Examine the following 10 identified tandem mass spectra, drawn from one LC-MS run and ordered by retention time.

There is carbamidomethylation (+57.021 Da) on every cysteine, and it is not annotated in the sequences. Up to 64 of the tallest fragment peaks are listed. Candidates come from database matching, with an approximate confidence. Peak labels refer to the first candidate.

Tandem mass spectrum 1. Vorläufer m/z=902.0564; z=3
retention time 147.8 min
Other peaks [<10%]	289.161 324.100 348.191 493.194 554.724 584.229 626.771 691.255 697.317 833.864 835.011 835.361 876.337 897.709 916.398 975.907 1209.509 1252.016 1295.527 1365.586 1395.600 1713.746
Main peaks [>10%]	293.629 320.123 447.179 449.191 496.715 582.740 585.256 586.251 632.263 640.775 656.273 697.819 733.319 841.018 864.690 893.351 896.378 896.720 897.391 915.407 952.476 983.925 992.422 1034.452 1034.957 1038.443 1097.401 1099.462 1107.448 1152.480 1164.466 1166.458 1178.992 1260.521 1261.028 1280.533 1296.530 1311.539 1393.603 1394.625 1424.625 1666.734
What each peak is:
- y2, 289.161
- y3, 449.191
- y4, 586.251
- y4^2+, 293.629
- y5, 733.319
- y6, 893.351
- y6^2+, 447.179
- y7, 992.422
- y7^2+, 496.715
- y8, 1107.448
- y9, 1164.466
- y9^2+, 582.740
- y10, 1311.539
- y10^2+, 656.273
- y11, 1424.625
- y13, 1666.734
- y13^2+, 833.864
- y14^2+, 915.407
- y15^2+, 983.925
- y16^2+, 1034.452
- y18^2+, 1178.992
- y19^2+, 1260.521
- b3, 348.191
- b8, 1038.443
- b9, 1152.480
- b10, 1280.533
- b10^2+, 640.775
- b11, 1393.603
- b11^2+, 697.317
- y6-NH3, 876.337
- y19-NH3^2+, 1252.016
- b10-NH3^2+, 632.263
- b15-H2O^2+, 897.391
- precursor-NH3^3+, 896.378
- int. FGD, 320.123
- int. YC, 324.100
- y16^2+ iso1, 1034.957
- y19^2+ iso1, 1261.028
ID: LAYCETHYNQLFGDVCFHCNR
Reliability: near certain

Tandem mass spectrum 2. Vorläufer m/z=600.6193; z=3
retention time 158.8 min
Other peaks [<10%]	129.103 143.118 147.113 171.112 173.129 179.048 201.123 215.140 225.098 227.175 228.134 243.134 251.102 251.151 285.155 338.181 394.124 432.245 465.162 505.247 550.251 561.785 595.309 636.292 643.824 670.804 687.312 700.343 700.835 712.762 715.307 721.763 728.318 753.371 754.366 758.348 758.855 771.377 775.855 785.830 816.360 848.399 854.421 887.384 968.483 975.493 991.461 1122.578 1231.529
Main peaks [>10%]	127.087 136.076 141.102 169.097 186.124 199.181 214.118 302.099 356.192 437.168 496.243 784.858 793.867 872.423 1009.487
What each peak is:
- y3, 356.192
- y6, 700.343
- y7, 771.377
- y8, 872.423
- y9, 1009.487
- y9^2+, 505.247
- y10, 1122.578
- y10^2+, 561.785
- y12^2+, 700.835
- y13^2+, 758.348
- y14^2+, 793.867
- b2, 214.118
- b3, 285.155
- y2-H2O, 201.123
- y3-H2O, 338.181
- y7-H2O, 753.371
- y8-H2O, 854.421
- y9-H2O^2+, 496.243
- y14-H2O^2+, 784.858
- a2, 186.124
- int. VA-CO, 143.118
- int. VA, 171.112
- int. HS, 225.098
- int. IH, 251.151
- int. ADD, 302.099
- int. DDY, 394.124
- int. ADDY, 465.162
- immonium Y, 136.076
- y13^2+ iso1, 758.855
ID: NVADDYIHTAACLHSL
Reliability: near certain

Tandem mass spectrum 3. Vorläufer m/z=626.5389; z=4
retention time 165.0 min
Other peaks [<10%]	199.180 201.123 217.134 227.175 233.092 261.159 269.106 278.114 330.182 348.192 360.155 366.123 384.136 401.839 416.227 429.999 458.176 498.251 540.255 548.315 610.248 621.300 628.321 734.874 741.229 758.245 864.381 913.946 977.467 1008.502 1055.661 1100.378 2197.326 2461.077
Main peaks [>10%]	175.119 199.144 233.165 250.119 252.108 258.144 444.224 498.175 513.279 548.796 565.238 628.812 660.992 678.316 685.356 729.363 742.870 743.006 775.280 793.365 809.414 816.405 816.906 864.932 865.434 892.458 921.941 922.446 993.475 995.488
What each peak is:
- y1, 175.119
- y4, 548.315
- y8^2+, 513.279
- y9^2+, 548.796
- y10^2+, 628.812
- y11^2+, 685.356
- y12^2+, 742.870
- y13^2+, 816.405
- y14^2+, 864.932
- y15^2+, 921.941
- b2, 278.114
- b6, 775.280
- b6-NH3, 758.245
- a2, 250.119
- int. HN, 252.108
- int. MH, 269.106
- int. PFD, 360.155
- int. DMH, 384.136
- int. DMHN, 498.175
- y13^2+ iso1, 816.906
- y14^2+ iso1, 865.434
- y15^2+ iso1, 922.446
ID: NYDMHNPFDICAASYRPIYR
Reliability: near certain

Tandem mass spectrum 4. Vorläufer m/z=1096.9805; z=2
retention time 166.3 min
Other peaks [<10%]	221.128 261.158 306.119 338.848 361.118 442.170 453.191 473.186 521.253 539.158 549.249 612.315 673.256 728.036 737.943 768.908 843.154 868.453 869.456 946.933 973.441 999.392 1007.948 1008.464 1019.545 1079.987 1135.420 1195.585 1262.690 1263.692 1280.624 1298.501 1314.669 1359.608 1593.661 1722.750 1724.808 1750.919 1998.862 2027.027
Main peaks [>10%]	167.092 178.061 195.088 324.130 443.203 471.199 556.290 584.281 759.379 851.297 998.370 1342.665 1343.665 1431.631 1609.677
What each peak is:
- y4, 539.158
- y7, 851.297
- y8, 998.370
- y9, 1135.420
- y10, 1298.501
- y13, 1609.677
- y14, 1722.750
- y16, 1998.862
- b2, 195.088
- b3, 324.130
- b4, 471.199
- b5, 584.281
- b10, 1195.585
- b11, 1342.665
- b17^2+, 1007.948
- y3-H2O, 361.118
- b3-H2O, 306.119
- b4-H2O, 453.191
- a2, 167.092
- a4, 443.203
- a5, 556.290
- int. FI, 261.158
- int. PTLYH, 612.315
- int. PTNCEA, 673.256
- int. PTLYHF, 759.379
- b11 iso1, 1343.665
ID: GHEFIPTLYHFPTNCEAC
Reliability: near certain

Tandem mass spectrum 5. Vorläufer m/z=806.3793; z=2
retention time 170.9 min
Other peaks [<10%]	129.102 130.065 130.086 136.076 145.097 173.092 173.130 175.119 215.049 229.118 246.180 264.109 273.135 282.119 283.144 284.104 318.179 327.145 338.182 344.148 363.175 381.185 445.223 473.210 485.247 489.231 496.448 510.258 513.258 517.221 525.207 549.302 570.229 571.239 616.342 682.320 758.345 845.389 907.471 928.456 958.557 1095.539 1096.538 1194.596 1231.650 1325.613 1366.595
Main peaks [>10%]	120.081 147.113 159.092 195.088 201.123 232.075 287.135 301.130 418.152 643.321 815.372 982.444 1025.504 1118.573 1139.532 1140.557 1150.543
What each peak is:
- y1, 175.119
- y2, 338.182
- y3, 485.247
- y5, 643.321
- y6, 758.345
- y7, 815.372
- y8, 928.456
- y9, 1025.504
- y9^2+, 513.258
- y10, 1139.532
- y11, 1325.613
- b2, 173.092
- b3, 287.135
- b4, 473.210
- b5-NH3, 570.229
- a2, 145.097
- int. NW-CO, 273.135
- int. NW, 301.130
- immonium F, 120.081
- immonium Y, 136.076
- immonium W, 159.092
ID: TANWNPLGDSAFYR
Reliability: near certain

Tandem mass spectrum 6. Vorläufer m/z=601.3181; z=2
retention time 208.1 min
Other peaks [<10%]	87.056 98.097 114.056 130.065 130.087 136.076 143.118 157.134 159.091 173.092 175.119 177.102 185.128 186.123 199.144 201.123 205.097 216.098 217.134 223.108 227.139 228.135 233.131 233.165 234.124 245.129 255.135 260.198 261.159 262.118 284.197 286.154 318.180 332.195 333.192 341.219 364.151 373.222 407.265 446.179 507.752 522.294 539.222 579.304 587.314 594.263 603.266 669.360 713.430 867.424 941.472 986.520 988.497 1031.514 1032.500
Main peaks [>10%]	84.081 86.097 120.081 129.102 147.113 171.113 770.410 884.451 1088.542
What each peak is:
- y1, 147.113
- y2, 260.198
- y3, 407.265
- y4, 522.294
- y5, 669.360
- y6, 770.410
- y7, 884.451
- y8, 1031.514
- y9, 1088.542
- b2, 171.113
- b3, 318.180
- y1-H2O, 129.102
- y1-NH3, 130.087
- y7-NH3, 867.424
- y8-NH3^2+, 507.752
- a2, 143.118
- int. GF-CO, 177.102
- int. GF, 205.097
- int. NT, 216.098
- int. FI-CO, 233.165
- int. FN-CO, 234.124
- int. FI, 261.159
- int. FN, 262.118
- int. TFD, 364.151
- immonium K-NH3, 84.081
- immonium L/I, 86.097
- immonium N, 87.056
- immonium F, 120.081
ID: LGFNTFDFIK
Reliability: near certain

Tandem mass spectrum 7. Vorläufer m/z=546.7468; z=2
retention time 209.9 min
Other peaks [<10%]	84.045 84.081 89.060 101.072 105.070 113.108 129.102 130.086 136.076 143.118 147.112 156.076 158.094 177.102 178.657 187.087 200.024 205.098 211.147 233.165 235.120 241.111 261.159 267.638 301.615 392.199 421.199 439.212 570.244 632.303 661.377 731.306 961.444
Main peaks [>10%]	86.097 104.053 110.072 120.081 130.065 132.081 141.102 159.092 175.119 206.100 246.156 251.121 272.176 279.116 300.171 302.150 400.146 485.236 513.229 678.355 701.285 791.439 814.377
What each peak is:
- y1, 205.098
- y2, 302.150
- y3, 439.212
- y4, 570.244
- y5, 701.285
- y6, 814.377
- y7, 961.444
- b2, 279.116
- b3, 392.199
- y1-H2O, 187.087
- y3-H2O, 421.199
- a2, 251.121
- int. FL-CO, 233.165
- int. HP, 235.120
- int. FL, 261.159
- int. MMH, 400.146
- int. LMMH, 513.229
- immonium L/I, 86.097
- immonium M, 104.053
- immonium H, 110.072
- immonium F, 120.081
- immonium W, 159.092
ID: MFLMMHPW
Reliability: near certain

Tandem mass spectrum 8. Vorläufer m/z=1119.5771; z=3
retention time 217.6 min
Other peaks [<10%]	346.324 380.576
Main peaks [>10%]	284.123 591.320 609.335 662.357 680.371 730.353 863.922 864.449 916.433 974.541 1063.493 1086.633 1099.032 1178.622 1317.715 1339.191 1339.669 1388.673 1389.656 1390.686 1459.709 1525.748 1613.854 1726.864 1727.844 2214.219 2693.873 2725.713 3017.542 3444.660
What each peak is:
- y6, 730.353
- y7, 916.433
- y8, 1063.493
- y11, 1388.673
- y12, 1459.709
- y15, 1726.864
- y15^2+, 863.922
- y25^2+, 1339.191
- b6, 609.335
- b7, 680.371
- b11, 1086.633
- b18^2+, 864.449
- b6-H2O, 591.320
- b7-H2O, 662.357
- int. PAD, 284.123
ID: AVTLHSAPPVLPADSSSPAVAPDLFWGTYRPH
Reliability: very likely

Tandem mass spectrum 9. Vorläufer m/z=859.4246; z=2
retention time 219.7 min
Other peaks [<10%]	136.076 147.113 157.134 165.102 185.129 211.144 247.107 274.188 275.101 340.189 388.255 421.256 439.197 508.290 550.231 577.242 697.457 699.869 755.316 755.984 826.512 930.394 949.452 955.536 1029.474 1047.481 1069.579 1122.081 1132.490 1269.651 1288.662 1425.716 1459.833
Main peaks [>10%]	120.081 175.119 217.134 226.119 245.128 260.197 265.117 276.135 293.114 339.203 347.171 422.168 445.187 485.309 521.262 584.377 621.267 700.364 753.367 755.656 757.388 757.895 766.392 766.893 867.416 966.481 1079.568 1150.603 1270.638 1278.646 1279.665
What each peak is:
- y1, 175.119
- y2, 274.188
- y3, 421.256
- y4, 508.290
- y6, 753.367
- y7, 867.416
- y8, 966.481
- y9, 1079.568
- y10, 1150.603
- b2, 293.114
- y8-NH3, 949.452
- b2-H2O, 275.101
- b3-H2O, 422.168
- b4-H2O, 550.231
- b5-H2O, 621.267
- a2, 265.117
- int. AL-CO, 157.134
- int. AL, 185.129
- int. FQ, 276.135
- int. FQA, 347.171
- int. YFQ, 439.197
- immonium F, 120.081
- immonium Y, 136.076
ID: EYFQALVNNMSFVR
Reliability: near certain

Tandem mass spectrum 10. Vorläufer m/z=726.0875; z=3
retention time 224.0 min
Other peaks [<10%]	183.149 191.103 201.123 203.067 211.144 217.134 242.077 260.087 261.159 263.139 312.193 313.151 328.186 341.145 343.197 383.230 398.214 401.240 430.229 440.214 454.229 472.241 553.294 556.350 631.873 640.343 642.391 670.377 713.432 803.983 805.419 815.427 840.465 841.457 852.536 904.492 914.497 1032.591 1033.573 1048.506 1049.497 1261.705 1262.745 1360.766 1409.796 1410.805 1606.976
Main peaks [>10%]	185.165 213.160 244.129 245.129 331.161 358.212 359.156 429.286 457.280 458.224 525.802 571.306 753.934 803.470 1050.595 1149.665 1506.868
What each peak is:
- y5, 640.343
- y7, 840.465
- y9, 1050.595
- y9^2+, 525.802
- y10, 1149.665
- y11, 1262.745
- y11^2+, 631.873
- y12, 1409.796
- y13, 1506.868
- y13^2+, 753.934
- y14^2+, 803.470
- b2, 213.160
- b3, 328.186
- b5, 472.241
- b6, 571.306
- b7, 670.377
- b9, 914.497
- y9-H2O, 1032.591
- y9-NH3, 1033.573
- b5-H2O, 454.229
- b6-H2O, 553.294
- a2, 185.165
- int. PL-CO, 183.149
- int. LS, 201.123
- int. DS, 203.067
- int. PL, 211.144
- int. PF-CO, 217.134
- int. DSG-H2O, 242.077
- int. SGV, 244.129
- int. PF, 245.129
- int. DSG, 260.087
- int. FL, 261.159
- int. SGVV, 343.197
- int. PFL, 358.212
- int. DSGV, 359.156
- int. VPFL, 457.280
- y12 iso1, 1410.805
ID: VIDSGVVPFLVPLLSHQEVK
Reliability: near certain

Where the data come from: The biological material was derived from Homo sapiens. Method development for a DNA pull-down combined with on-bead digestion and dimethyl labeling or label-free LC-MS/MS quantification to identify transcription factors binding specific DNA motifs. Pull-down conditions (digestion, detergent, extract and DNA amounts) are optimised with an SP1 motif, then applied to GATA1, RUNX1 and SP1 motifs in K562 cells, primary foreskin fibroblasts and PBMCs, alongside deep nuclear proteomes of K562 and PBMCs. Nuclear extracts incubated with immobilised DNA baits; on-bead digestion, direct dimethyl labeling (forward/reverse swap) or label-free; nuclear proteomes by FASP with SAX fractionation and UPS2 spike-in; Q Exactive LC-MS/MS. Recorded for this sample: material: peripheral blood mononuclear cell nuclear extract; treatment: none (nuclear proteome); extract: nuclear extract, FASP digest; method: label-free, SAX fractionation; fraction: SAX pH 5. Fragmentation type: HCD.